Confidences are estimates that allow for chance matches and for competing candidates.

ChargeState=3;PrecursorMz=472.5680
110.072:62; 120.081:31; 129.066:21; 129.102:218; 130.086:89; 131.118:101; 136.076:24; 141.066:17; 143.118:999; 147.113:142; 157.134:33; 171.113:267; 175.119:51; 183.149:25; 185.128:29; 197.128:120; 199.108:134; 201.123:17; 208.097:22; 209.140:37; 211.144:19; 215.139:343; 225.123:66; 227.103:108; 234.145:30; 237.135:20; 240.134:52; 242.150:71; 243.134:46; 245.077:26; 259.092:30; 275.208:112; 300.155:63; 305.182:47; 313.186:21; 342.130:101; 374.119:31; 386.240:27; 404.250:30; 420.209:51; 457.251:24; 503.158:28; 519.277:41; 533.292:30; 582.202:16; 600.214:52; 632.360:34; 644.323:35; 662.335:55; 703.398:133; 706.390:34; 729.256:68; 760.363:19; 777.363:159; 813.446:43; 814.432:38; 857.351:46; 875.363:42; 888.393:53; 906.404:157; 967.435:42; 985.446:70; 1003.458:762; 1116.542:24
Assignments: 147.113 (y1 +K) | 275.208 (y2 +K) | 404.250 (y3 +E) | 533.292 (y4 +E) | 662.335 (y5 +E) | 777.363 (y6 +D) | 906.404 (y7 +E) | 1003.458 (y8 +P) | 1116.542 (y9 +L) | 171.113 (b2 +GL) | 300.155 (b3 +E) | 129.102 (y1-H2O) | 130.086 (y1-NH3) | 386.240 (y3-H2O) | 644.323 (y5-H2O) | 888.393 (y7-H2O) | 985.446 (y8-H2O) | 143.118 (a2) | 183.149 (internal LP-CO) | 199.108 (internal PE-CO) | 211.144 (internal LP) | 215.139 (internal LE-CO) | 225.123 (internal LE-H2O) | 227.103 (internal PE) | 243.134 (internal LE) | 245.077 (internal ED) | 259.092 (internal EE) | 342.130 (internal PED) | 374.119 (internal EDE) | 600.214 (internal PEDEE) | 729.256 (internal PEDEEE)
First choice: GLELPEDEEEKK
Probability: 99%
Elemental formula: C60H98N14O25
Share of listed intensity explained: 76%
Backbone bonds with an ion: 10 of 11
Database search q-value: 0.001
Specificity: one end was not made by the enzyme
Order taken from the database: G1-L2

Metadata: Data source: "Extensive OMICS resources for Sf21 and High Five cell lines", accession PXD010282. The study covers Spodoptera frugiperda and Trichoplusia ni. The sample: strain: Sf21; material: cells; extract: tryptic peptides, high pH reversed-phase prefractionated; method: MaxQuant Andromeda peak list, HCD FTMS. The proteins had been digested by trypsin. Processing: isotope clusters collapsed and converted to charge 1; other peaks left as measured.